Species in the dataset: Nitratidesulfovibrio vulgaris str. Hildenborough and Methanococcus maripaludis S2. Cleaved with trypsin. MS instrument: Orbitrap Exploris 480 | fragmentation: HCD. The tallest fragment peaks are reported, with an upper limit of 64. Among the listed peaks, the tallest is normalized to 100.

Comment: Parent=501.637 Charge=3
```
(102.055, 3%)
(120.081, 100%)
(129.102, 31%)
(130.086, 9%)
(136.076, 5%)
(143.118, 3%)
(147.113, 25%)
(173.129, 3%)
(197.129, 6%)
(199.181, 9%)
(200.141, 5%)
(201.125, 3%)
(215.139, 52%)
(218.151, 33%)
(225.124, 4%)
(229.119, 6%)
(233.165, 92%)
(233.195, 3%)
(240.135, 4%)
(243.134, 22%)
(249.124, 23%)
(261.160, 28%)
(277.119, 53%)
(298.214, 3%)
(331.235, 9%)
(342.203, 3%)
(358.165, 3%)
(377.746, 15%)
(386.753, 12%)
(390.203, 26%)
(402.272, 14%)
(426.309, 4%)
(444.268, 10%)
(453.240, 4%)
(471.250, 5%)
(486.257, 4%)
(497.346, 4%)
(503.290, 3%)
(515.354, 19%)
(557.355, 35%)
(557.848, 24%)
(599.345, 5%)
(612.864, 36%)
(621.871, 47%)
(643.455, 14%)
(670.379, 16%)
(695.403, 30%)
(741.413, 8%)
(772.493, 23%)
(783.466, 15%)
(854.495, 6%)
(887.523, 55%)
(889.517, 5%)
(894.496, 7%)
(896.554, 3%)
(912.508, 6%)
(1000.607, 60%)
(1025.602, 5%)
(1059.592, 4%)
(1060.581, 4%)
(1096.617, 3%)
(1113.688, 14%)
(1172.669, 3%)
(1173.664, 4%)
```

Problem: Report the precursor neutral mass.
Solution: Using (m/z − 1.00728) × 3, the mass is 1501.889 Da.

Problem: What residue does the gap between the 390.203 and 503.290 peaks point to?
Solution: The difference is 113.087, which corresponds to leucine or isoleucine (L/I), residue mass 113.084.

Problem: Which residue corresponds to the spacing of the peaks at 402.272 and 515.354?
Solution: Subtraction gives 113.082, which matches the residue mass of leucine or isoleucine (L/I) (113.084).

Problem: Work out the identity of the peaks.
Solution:
y(1)	147.113
y(2)	218.151
y(3)	331.235
y(4)	402.272
y(5)	515.354
y(6)	643.455
y(7)	772.493
y(7) 2+	386.753
y(8)	887.523
y(8) 2+	444.268
y(9)	1000.607
y(10)	1113.688
y(10) 2+	557.355
y(11) 2+	621.871
y(12) 2+	695.403
b(2)	261.160
b(3)	390.203
b(4)	503.290
b(10)	1172.669
y(1)-H2O	129.102
y(1)-NH3	130.086
y(2)-H2O	200.141
y(2)-NH3	201.125
y(7)-H2O 2+	377.746
y(11)-H2O 2+	612.864
b(8)-NH3 2+	486.257
b(12)-NH3 2+	670.379
a(2)	233.165
int EI-CO	215.139
int EI-H2O	225.124
int LD	229.119
int EI	243.134
int FE-CO	249.124
int FE	277.119
int LAI	298.214
int ILD	342.203
int KLAI	426.309
int EILD	471.250
immonium E	102.055
immonium F	120.081
b(10) isotope	1173.664

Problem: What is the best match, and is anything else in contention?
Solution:
  LFEILDEKLAIAK (99%)

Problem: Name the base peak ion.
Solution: The peak at m/z 120.081 is assigned to immonium F, which represents the immonium ion of phenylalanine.

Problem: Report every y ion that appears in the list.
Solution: y1, y2, y3, y4, y5, y6, y7, y8, y9, y10, y11 and y12.